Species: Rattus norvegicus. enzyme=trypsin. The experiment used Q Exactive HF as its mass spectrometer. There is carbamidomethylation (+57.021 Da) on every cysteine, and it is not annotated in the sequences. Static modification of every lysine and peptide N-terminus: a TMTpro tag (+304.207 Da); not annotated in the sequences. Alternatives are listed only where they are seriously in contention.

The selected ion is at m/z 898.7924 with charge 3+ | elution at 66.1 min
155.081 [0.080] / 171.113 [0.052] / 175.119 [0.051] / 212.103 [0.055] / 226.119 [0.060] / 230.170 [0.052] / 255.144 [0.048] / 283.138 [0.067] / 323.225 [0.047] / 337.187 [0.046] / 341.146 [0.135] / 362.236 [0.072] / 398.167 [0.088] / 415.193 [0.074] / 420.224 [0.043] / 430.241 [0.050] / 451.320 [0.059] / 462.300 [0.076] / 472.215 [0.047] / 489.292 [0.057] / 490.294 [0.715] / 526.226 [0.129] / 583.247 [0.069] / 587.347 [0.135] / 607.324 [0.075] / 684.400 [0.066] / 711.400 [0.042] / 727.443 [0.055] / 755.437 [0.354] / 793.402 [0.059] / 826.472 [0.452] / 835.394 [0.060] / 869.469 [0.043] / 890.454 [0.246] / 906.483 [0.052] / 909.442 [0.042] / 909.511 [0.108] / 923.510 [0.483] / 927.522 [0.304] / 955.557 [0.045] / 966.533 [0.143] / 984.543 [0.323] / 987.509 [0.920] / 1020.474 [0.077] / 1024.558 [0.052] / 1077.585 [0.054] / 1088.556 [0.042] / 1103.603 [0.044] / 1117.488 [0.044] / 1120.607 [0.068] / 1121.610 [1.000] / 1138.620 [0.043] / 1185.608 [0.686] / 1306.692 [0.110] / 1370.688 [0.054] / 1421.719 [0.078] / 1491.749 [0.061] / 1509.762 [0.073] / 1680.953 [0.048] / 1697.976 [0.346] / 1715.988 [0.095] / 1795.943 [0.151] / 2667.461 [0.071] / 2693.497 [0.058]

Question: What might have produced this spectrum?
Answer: GQPPAATGPGADGQPTPPWITM[+15.9949]AR
How sure: firm

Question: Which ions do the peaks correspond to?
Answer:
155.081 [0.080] GP internal / 171.113 [0.052] ? / 175.119 [0.051] y1 / 212.103 [0.055] GPG internal / 226.119 [0.060] QP internal / 230.170 [0.052] ? / 255.144 [0.048] ? / 283.138 [0.067] GQP internal / 323.225 [0.047] ? / 337.187 [0.046] PPAA internal / 341.146 [0.135] PGAD internal / 362.236 [0.072] b1 / 398.167 [0.088] DGQP internal / 415.193 [0.074] ? / 420.224 [0.043] ? / 430.241 [0.050] y4-CH4SO / 451.320 [0.059] ? / 462.300 [0.076] a2 / 472.215 [0.047] ? / 489.292 [0.057] ? / 490.294 [0.715] b2 / 526.226 [0.129] PGADGQ internal / 583.247 [0.069] ? / 587.347 [0.135] b3 / 607.324 [0.075] y5 / 684.400 [0.066] b4 / 711.400 [0.042] ? / 727.443 [0.055] a5 / 755.437 [0.354] b5 / 793.402 [0.059] y6 / 826.472 [0.452] b6 / 835.394 [0.060] ? / 869.469 [0.043] ? / 890.454 [0.246] y7 / 906.483 [0.052] ? / 909.442 [0.042] ? / 909.511 [0.108] b7-H2O / 923.510 [0.483] y8-CH4SO / 927.522 [0.304] b7 / 955.557 [0.045] ? / 966.533 [0.143] b8-H2O / 984.543 [0.323] b8 / 987.509 [0.920] y8 / 1020.474 [0.077] ? / 1024.558 [0.052] y9-CH4SO / 1077.585 [0.054] ? / 1088.556 [0.042] y9 / 1103.603 [0.044] ? / 1117.488 [0.044] ? / 1120.607 [0.068] b10-H2O / 1121.610 [1.000] y10-CH4SO / 1138.620 [0.043] b10 / 1185.608 [0.686] y10 / 1306.692 [0.110] y12-CH4SO / 1370.688 [0.054] y12 / 1421.719 [0.078] y13-CH4SO / 1491.749 [0.061] b14-H2O / 1509.762 [0.073] b14 / 1680.953 [0.048] ? / 1697.976 [0.346] ? / 1715.988 [0.095] ? / 1795.943 [0.151] ? / 2667.461 [0.071] ? / 2693.497 [0.058] ?

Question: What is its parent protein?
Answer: CRACD like (Cracdl, A0A8I6AQQ3), residues 1005 to 1028 (shared; other genes: 1).

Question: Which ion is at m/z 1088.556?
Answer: The ion y9 accounts for m/z 1088.556: the last 9 residues (TPPWITMAR), charge 1+.

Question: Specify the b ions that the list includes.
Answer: b1, b2, b3, b4, b5, b6, b7, b8, b10 and b14.

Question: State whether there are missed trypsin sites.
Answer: It has none.